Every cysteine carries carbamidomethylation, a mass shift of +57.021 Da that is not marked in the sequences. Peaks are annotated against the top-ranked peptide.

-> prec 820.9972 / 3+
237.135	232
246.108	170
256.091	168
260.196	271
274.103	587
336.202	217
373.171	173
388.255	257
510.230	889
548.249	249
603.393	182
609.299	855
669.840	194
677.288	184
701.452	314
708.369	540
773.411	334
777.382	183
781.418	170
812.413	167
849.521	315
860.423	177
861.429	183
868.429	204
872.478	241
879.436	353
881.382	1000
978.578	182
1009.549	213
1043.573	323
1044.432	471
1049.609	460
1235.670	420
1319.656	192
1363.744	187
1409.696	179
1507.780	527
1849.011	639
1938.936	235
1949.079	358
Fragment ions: 881.382 -> y8, 1044.432 -> y9, 548.249 -> y5, 677.288 -> y6
Sequence: SPNCMWHADGNFYGFEGCSPK
Posterior probability: 0.60
Close rivals: another sequence or form, probability 0.40

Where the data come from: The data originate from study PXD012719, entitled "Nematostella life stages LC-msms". The biological material was derived from Nematostella vectensis. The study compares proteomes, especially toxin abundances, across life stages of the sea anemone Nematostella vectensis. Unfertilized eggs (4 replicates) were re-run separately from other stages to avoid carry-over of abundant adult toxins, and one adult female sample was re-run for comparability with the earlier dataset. The protease used was trypsin. Data acquired on Q Exactive. Fragments with a clear isotope pattern were recalculated as singly charged ions.